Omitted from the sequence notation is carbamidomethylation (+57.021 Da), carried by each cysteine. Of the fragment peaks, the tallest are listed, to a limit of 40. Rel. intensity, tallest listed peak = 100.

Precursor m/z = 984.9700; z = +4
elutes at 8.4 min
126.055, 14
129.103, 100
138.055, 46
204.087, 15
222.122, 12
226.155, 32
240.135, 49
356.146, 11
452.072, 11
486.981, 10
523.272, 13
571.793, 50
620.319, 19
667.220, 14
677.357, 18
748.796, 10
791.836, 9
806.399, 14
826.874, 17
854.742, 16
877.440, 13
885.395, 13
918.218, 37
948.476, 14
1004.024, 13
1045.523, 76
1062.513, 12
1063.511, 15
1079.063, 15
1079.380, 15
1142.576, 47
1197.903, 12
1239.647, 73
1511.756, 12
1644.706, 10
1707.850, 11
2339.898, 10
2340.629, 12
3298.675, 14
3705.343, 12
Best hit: EKPKEVAENQQNQSSDPEEEKGSQPPPAAESQSSLR selected as M+1, fairly confident, 85%
Modifications: none | Elemental formula: C161H259N49O66 | Backbone bonds with an ion: 9 of 35 | Protein match: Band 4.1-like protein 2 (EPB41L2, O43491) | Taxon: Homo sapiens | Precursor neutral mass: 3935.851 Da (M+1 peak)
Identified fragments:
y10: 1045.523
y12: 1239.647
y11(2+): 571.793
b2-H2O: 240.135
y11: 1142.576
int(KP): 226.155
y12(2+): 620.319
y6: 677.357
y7: 806.399
y9: 948.476
y10(2+): 523.272
y8: 877.440
y20(2+): 1062.513
y15: 1511.756
int(PEE): 356.146

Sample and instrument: Taxonomy: Homo sapiens. Sample details: strain: HUVEC (primary human umbilical vein endothelial cells); material: endothelial cells; treatment: interleukin 1-beta; extract: cytoplasmic fraction; method: Q Exactive, data-dependent acquisition, label-free. Cleavage enzyme: trypsin. Fragmentation was done with HCD.